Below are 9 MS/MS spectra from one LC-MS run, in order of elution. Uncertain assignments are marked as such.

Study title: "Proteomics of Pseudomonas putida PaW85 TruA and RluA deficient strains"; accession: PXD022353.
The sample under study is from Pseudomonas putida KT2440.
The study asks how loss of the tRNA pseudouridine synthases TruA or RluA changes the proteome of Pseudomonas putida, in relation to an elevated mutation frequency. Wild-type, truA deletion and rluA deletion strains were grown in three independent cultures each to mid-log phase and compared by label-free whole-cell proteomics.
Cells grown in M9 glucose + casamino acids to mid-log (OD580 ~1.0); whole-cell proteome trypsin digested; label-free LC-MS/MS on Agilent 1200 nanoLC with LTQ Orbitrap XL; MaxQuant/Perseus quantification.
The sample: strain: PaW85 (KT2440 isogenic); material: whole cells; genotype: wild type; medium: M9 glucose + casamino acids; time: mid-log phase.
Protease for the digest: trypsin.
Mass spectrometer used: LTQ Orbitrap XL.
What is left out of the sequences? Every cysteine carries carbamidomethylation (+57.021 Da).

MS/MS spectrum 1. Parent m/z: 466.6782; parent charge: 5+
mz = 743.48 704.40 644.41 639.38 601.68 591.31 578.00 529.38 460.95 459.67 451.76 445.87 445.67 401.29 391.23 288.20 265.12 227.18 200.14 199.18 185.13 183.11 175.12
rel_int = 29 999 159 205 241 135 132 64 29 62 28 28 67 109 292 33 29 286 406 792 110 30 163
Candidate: NIAIIAHVDHGKTTLVDKLLR via the M+2 peak 98%
Chemical formula: C104H179N31O29
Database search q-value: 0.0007
Measured neutral mass: 2328.355 Da (M+2 peak)
Annotation: 175.12 = y1, 288.20 = y2, 401.29 = y3, 529.38 = y4, 644.41 = y5, 743.48 = y6, 460.95 = y12^3, 578.00 = y15^3, 601.68 = y16^3, 639.38 = y17^3, 200.14 = a2

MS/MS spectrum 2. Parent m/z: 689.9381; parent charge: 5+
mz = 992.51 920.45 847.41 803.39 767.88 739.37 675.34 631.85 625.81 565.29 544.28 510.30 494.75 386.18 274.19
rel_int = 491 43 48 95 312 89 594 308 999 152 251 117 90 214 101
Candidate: QLWWGHRIPAWYDEAGQVYVGRNEEEVR via the M+2 peak 70% or Q[+0.9840]LWWGHRIPAWYDEAGQVYVGRNEEEVR via the M+1 peak 20%
Measured neutral mass: 3444.654 Da (M+2 peak)
Annotation, taking the likeliest candidate: 274.19 = y2, 494.75 = y8^2, 544.28 = y9^2, 625.81 = y10^2, 675.34 = y11^2, 739.37 = y12^2, 767.88 = y13^2, 803.39 = y14^2

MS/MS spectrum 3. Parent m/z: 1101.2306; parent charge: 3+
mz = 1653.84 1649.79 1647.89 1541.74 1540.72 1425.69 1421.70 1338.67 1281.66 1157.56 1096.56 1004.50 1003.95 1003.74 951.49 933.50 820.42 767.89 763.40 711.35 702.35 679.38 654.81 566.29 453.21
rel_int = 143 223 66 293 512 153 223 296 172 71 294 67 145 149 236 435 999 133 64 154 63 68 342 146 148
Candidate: ATEQSHALIEGNGLLLIDSGGQYLGGTTDITR via the M+1 peak 90%
Chemical formula: C141H230N40O51
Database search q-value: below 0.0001
Measured neutral mass: 3300.670 Da (M+1 peak)
Annotation: 763.40 = y7, 820.42 = y8, 933.50 = y9, 1096.56 = y10, 1281.66 = y12, 1338.67 = y13, 1425.69 = y14, 1540.72 = y15, 1653.84 = y16, 951.49 = b9, 654.81 = b13^2, 1421.70 = b14, 711.35 = b14^2, 767.89 = b15^2, 1647.89 = b16, 702.35 = b14-H2O^2

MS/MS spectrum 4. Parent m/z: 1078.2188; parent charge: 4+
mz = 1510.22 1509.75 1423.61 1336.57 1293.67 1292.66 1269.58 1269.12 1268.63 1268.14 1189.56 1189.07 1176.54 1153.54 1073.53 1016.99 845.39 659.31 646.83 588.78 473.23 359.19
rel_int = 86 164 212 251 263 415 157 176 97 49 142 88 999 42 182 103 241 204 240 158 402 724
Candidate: LQSPEDRDKLDGLYECILCACCSTSCPSFWWNPDK via the M+2 peak 90%
Chemical formula: C184H275N49O61S5
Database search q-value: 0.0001
Measured neutral mass: 4308.846 Da (M+2 peak)
Annotation: 359.19 = y3, 473.23 = y4, 659.31 = y5, 845.39 = y6, 1176.54 = y9, 588.78 = y9^2, 1336.57 = y10, 1423.61 = y11, 1016.99 = b17^2, 1073.53 = b18^2, 1153.54 = b19^2, 1189.07 = b20^2, 1189.56 = b20^2 isotope

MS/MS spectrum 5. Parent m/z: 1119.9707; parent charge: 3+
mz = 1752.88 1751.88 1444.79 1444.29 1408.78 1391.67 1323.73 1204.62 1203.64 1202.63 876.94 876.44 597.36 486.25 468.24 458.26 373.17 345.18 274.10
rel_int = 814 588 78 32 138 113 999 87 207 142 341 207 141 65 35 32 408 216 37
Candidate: LLLEAGIPEGVLQLLPGRGETVGAGLVGDERVK via the M+2 peak 60% or another sequence or form 40%
Measured neutral mass: 3356.890 Da (M+2 peak)
Annotation: 1323.73 = y26^2, 1408.78 = y28^2, 1444.29 = y29^2, 597.36 = b6, 1444.79 = y29^2 isotope

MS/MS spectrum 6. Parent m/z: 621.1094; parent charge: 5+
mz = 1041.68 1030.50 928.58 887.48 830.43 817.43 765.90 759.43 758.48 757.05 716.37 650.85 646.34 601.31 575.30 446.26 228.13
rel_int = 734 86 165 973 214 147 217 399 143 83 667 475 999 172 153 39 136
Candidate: GLNTAVGDEGGFAPNLASNEDALGAIAEAVEK via the M+1 peak 55% or another sequence or form 45%
Measured neutral mass: 3100.511 Da (M+1 peak)
Annotation: 446.26 = y4, 575.30 = y5, 646.34 = y6, 759.43 = y7, 887.48 = y9, 228.13 = internal LN

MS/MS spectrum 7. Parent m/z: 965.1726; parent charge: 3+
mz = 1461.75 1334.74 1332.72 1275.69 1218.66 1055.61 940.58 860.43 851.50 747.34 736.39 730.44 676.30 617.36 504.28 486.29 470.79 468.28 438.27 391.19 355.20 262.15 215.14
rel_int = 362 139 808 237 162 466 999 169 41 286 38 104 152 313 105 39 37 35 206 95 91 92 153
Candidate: TLSALLSKGESCALEGGYDPIILLESR via the M+1 peak 99%
Chemical formula: C126H210N32O43S
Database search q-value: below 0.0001
Measured neutral mass: 2892.496 Da (M+1 peak)
Annotation: 262.15 = y2, 391.19 = y3, 504.28 = y4, 617.36 = y5, 730.44 = y6, 940.58 = y8, 470.79 = y8^2, 1055.61 = y9, 1218.66 = y10, 1275.69 = y11, 1332.72 = y12, 1461.75 = y13, 215.14 = b2, 486.29 = b5, 355.20 = b4-H2O, 468.28 = b5-H2O

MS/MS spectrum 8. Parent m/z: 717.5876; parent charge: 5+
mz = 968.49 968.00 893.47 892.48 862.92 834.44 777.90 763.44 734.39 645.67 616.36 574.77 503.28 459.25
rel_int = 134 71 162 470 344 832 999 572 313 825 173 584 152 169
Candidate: ILQEPHASLTEQYQALLKTEGLNIEFLADGIK via the M+1 peak 30% or ILQEPHASLTEQYQALLKTEGLNIEFIADGIK via the M+1 peak 30% or another sequence or form 40%
Measured neutral mass: 3582.902 Da (M+1 peak)
Annotation, taking the likeliest candidate: 503.28 = y5, 616.36 = y6, 763.44 = y7, 892.48 = y8

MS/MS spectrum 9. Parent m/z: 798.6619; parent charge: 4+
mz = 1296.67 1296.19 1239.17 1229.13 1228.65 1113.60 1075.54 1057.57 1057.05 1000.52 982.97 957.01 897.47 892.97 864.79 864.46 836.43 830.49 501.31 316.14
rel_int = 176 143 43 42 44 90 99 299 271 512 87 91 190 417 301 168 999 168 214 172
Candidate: SLEQNYTEILSQIGEDVSREGLLDTPKR via the M+1 peak 45% or SLEQNYTEILSQLGEDVSREGLLDTPKR via the M+1 peak 45%
Measured neutral mass: 3190.618 Da (M+1 peak)
Annotation, taking the likeliest candidate: 501.31 = y4, 836.43 = y15^2, 892.97 = y16^2, 957.01 = y17^2, 1000.52 = y18^2, 1057.05 = y19^2, 1113.60 = y20^2, 1228.65 = y22^2